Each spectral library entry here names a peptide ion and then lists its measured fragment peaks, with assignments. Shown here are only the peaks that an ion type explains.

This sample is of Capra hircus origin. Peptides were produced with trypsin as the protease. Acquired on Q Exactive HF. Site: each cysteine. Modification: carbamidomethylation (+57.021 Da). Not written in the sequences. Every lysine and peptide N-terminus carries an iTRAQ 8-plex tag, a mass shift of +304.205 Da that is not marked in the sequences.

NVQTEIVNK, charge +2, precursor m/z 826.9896
305.209 20 tag ion
391.256 8 a1
419.251 100 b1
451.315 24 y1
490.324 24 a2
518.316 44 b2
565.356 23 y2
646.378 31 b3
664.422 20 y3
729.413 13 b4-H2O
747.430 14 b4
876.468 57 b5
961.553 8 a6
989.550 28 b6
1088.619 21 b7
1185.640 8 b8-NH3
Assignment confidence: 0.99